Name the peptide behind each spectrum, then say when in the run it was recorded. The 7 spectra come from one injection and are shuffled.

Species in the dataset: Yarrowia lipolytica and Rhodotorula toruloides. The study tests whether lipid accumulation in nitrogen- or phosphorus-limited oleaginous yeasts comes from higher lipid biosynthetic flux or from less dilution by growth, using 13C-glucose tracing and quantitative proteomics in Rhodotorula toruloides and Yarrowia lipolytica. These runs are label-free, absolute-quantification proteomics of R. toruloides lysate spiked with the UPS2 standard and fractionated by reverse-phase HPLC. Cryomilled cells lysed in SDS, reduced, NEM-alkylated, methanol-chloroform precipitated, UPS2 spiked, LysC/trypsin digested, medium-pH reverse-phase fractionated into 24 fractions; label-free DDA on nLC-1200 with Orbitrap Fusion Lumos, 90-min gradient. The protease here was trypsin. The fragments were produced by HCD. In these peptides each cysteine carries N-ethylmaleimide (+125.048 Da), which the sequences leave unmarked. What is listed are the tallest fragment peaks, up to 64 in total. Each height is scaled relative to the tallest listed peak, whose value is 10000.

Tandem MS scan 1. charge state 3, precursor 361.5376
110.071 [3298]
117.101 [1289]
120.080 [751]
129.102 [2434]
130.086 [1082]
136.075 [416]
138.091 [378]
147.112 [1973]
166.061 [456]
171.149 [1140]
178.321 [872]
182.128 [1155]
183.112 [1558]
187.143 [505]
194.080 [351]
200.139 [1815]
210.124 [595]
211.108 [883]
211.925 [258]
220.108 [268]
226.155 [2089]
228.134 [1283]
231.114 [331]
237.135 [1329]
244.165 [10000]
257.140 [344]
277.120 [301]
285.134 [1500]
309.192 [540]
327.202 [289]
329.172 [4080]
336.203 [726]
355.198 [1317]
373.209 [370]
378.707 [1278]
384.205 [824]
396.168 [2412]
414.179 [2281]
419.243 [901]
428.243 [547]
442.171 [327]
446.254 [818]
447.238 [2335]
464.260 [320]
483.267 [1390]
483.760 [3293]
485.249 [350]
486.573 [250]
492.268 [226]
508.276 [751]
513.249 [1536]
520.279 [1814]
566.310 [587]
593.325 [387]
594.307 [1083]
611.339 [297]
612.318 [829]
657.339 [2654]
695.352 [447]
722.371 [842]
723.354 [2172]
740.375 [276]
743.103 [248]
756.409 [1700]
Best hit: VQVVHFEPK
Certainty: 0.99
Explained peaks:
110.071 imm(H)
120.080 imm(F)
129.102 y1-H2O
130.086 y1-NH3
147.112 y1
200.139 a2
210.124 b2-H2O
211.108 b2-NH3
226.155 y2-H2O
228.134 b2
237.135 internal-VH
244.165 y2
257.140 internal-HF-CO
277.120 internal-FE
285.134 internal-HF
309.192 b3-H2O
327.202 b3
329.172 y5(2+)
336.203 internal-VVH
355.198 y3-H2O
373.209 y3
378.707 y6(2+)
384.205 internal-VHF
396.168 internal-HFE-H2O
414.179 internal-HFE
419.243 y7-H2O(2+)
428.243 y7(2+)
464.260 internal-QVVH
483.267 y8-H2O(2+)
483.760 y8-NH3(2+)
492.268 y8(2+)
513.249 internal-VHFE
520.279 y4
657.339 y5
756.409 y6
Retention time: 35.9 min

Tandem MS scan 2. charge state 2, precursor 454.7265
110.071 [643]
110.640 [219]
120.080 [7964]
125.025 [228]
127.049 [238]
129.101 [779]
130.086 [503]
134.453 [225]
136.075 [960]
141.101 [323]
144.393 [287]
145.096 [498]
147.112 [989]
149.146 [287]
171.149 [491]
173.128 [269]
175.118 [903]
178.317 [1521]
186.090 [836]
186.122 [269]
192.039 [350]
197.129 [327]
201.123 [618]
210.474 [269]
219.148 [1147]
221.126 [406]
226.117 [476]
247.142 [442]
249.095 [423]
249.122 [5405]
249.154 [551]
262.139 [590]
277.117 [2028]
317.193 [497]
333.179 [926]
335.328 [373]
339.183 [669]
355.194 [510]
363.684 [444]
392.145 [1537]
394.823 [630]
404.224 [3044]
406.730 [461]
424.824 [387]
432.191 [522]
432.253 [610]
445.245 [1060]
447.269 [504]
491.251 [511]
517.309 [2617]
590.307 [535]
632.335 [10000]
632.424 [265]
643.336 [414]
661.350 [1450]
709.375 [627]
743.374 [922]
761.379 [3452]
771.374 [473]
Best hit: FEDISAAR
Certainty: 0.99
Explained peaks:
120.080 imm(F)
173.128 internal-IS-CO
175.118 y1
201.123 internal-IS
249.122 a2
277.117 b2
317.193 y3
392.145 b3
404.224 y4
517.309 y5
632.335 y6
743.374 y7-H2O
761.379 y7
Retention time: 32.9 min

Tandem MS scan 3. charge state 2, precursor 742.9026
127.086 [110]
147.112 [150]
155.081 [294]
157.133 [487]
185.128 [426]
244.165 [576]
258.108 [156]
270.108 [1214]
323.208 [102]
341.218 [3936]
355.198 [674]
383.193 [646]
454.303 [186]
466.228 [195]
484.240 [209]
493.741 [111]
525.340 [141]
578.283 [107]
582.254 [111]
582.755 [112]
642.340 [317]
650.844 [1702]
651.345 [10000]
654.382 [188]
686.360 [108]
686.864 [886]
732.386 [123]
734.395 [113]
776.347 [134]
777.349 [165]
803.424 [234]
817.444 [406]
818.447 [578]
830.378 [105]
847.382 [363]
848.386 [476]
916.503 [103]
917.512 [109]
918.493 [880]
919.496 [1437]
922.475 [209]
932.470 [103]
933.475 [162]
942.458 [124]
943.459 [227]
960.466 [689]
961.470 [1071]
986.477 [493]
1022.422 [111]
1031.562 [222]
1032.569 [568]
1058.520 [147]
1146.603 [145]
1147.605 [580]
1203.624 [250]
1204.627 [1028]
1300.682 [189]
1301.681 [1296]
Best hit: IAPGDITYEALPPK
Certainty: 0.99
Explained peaks:
147.112 y1
157.133 a2
185.128 b2
244.165 y2
270.108 internal-PGD
323.208 y3-H2O
341.218 y3
383.193 internal-PGDI
454.303 y4
484.240 internal-PGDIT
525.340 y5
650.844 y12(2+)
654.382 y6
686.360 y13(2+)
734.395 parent-NH3(2+)
817.444 y7
918.493 y8
932.470 a9
942.458 b9-H2O
960.466 b9
1146.603 y10
1203.624 y11
1300.682 y12
Retention time: 60.0 min

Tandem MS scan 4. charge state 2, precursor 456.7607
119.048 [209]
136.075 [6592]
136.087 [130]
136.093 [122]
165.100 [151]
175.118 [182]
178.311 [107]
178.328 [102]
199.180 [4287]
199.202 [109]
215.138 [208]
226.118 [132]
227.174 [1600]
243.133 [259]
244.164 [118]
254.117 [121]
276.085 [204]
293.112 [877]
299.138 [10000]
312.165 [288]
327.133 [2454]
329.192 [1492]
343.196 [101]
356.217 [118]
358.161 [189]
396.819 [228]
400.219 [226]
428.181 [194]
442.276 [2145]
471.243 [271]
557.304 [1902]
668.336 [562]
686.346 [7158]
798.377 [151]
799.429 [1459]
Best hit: LLEDLPGR
Certainty: 0.99
Explained peaks:
175.118 y1
199.180 a2
215.138 internal-LE-CO
227.174 b2
243.133 internal-LE
312.165 y3-NH3
329.192 y3
356.217 b3
358.161 internal-LED
400.219 y7(2+)
442.276 y4
471.243 b4
557.304 y5
668.336 y6-H2O
686.346 y6
799.429 y7
Retention time: 47.1 min

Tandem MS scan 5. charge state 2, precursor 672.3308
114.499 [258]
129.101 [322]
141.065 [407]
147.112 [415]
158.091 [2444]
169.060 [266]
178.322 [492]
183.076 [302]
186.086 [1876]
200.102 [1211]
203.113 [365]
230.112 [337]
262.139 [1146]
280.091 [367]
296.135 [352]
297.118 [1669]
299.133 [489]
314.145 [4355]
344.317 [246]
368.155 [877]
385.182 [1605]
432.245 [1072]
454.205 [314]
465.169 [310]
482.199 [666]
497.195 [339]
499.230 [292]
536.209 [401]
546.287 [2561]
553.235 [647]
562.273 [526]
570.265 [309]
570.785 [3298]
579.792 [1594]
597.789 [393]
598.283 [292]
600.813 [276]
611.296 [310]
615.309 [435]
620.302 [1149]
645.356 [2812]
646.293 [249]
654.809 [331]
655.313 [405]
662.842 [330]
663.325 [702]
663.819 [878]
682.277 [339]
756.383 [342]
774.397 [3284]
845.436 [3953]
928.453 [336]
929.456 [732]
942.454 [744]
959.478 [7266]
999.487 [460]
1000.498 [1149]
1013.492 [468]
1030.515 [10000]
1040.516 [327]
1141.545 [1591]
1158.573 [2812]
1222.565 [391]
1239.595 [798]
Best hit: NAQANAEVNGLDK
Certainty: 0.99
Explained peaks:
129.101 y1-H2O
147.112 y1
158.091 a2
169.060 b2-NH3
186.086 b2
200.102 internal-AQ
262.139 y2
296.135 b3-H2O
297.118 b3-NH3
314.145 b3
368.155 b4-NH3
385.182 b4
432.245 y4
482.199 b5-NH3
499.230 b5
546.287 y5
553.235 b6-NH3
570.265 b6
570.785 y11-H2O(2+)
579.792 y11(2+)
615.309 y12(2+)
645.356 y6
663.325 parent-H2O(2+)
663.819 parent-NH3(2+)
682.277 b7-NH3
756.383 y7-H2O
774.397 y7
845.436 y8
942.454 y9-NH3
959.478 y9
1013.492 y10-NH3
1030.515 y10
1141.545 y11-NH3
1158.573 y11
Retention time: 26.8 min

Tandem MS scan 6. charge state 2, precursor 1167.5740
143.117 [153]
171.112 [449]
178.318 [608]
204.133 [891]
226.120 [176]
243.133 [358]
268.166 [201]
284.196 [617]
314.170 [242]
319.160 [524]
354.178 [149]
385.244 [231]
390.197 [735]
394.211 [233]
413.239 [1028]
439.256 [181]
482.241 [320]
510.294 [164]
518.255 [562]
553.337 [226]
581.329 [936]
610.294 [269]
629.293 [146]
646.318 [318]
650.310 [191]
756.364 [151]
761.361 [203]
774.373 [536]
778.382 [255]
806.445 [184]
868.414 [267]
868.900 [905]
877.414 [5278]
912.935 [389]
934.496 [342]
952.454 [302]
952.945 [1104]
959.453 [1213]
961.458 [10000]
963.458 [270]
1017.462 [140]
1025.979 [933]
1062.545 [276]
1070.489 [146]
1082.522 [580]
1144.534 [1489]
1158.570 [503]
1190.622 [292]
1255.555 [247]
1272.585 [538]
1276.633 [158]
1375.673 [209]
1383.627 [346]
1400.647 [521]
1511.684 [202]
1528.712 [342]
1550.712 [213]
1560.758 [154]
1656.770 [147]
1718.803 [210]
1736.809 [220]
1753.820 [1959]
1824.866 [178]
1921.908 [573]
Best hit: VALEPAPQQQQGQGQQQQADGK
Certainty: 0.99
Explained peaks:
143.117 a2
171.112 b2
204.133 y2
226.120 internal-PQ
243.133 internal-LE
284.196 b3
314.170 internal-ALE
319.160 y3
354.178 internal-PQQ
385.244 a4
390.197 y4
394.211 internal-PAPQ
413.239 b4
510.294 b5
518.255 y5
553.337 a6
581.329 b6
610.294 internal-PQQQQ
629.293 y6-NH3
646.318 y6
756.364 y7-H2O
774.373 y7
806.445 b8
868.414 y16-H2O(2+)
868.900 y16-NH3(2+)
877.414 y16(2+)
912.935 y17(2+)
934.496 b9
952.454 y18-H2O(2+)
952.945 y18-NH3(2+)
959.453 y9
961.458 y18(2+)
1017.462 y19-NH3(2+)
1025.979 y19(2+)
1062.545 b10
1070.489 y10-NH3
1082.522 y20(2+)
1144.534 y11
1158.570 parent-H2O(2+)
1190.622 b11
1255.555 y12-NH3
1272.585 y12
1383.627 y13-NH3
1400.647 y13
1511.684 y14-NH3
1528.712 y14
1560.758 b15
1656.770 y15
1736.809 y16-NH3
1753.820 y16
1824.866 y17
1921.908 y18
Retention time: 30.4 min

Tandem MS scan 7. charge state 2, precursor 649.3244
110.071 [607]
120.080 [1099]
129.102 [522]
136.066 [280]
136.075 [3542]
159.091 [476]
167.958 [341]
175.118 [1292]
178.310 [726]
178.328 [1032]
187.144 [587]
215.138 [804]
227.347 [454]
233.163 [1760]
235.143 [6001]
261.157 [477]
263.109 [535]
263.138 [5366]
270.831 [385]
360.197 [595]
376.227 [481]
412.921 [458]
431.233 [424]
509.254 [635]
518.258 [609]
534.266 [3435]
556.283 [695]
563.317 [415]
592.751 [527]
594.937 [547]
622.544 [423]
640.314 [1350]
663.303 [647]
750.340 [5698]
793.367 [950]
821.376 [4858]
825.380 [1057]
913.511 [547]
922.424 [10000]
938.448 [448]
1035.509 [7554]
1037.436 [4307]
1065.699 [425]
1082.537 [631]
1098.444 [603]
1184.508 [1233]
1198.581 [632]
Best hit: VYLTASEPFDR
Certainty: 0.99
Explained peaks:
120.080 imm(F)
136.075 imm(Y)
175.118 y1
187.144 internal-LT-CO
215.138 internal-LT
235.143 a2
263.138 b2
509.254 y9-H2O(2+)
518.258 y9(2+)
534.266 y4
640.314 parent-H2O(2+)
663.303 y5
750.340 y6
821.376 y7
922.424 y8
1035.509 y9
1198.581 y10
Retention time: 54.0 min